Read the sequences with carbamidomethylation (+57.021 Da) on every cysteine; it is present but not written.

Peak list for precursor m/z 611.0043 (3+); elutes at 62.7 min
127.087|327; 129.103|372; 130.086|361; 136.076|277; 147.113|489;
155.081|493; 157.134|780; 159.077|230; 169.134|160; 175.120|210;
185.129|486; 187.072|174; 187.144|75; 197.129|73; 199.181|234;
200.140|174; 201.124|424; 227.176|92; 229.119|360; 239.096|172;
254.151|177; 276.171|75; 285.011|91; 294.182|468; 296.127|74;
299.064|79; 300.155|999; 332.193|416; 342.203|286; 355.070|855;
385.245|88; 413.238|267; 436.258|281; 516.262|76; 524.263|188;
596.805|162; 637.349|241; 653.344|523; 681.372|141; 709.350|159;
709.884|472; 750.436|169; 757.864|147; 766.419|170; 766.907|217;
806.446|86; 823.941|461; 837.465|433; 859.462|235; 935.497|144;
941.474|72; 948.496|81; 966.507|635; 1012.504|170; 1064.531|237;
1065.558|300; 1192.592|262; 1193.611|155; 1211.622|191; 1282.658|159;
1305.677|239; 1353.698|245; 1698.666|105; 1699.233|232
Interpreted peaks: 129.103 y1-H2O+, 130.086 y1-NH3+, 147.113 y1+, 157.134 a2+, 159.077 int AD-CO, 185.129 b2+, 187.072 int AD, 199.181 int LL-CO, 201.124 int DL-CO, 227.176 int LL, 229.119 int DL, 276.171 y2-H2O+, 294.182 y2+, 300.155 b3+, 342.203 int DLL, 385.245 a4+, 413.238 b4+, 436.258 y4+, 524.263 y9-NH3++, 596.805 y10++, 653.344 y11++, 709.884 y12++, 750.436 b7-NH3+, 766.419 y13++, 806.446 y7+, 823.941 y14++, 859.462 y15++, 935.497 y8+, 1064.531 y9+, 1192.592 y10+, 1305.677 y11+
Putative peptide: LADLLLQEERVDAAFK
Estimated probability: 99%
Modified residues: none; Molecular formula: C82H135N21O26; Monoisotopic mass: 1829.9887 Da; Share of listed intensity explained: 57%; Bond coverage: 12 of 15; Observed mass: 1829.991 Da; Order not fixed by the main ion series: R10-D12

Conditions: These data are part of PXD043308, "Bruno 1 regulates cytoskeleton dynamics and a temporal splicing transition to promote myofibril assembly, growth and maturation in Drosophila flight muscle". Origin (species): Drosophila melanogaster. The sample: material: flight muscle. Enzyme used for proteolysis: trypsin. Measured on Q Exactive HF (HCD).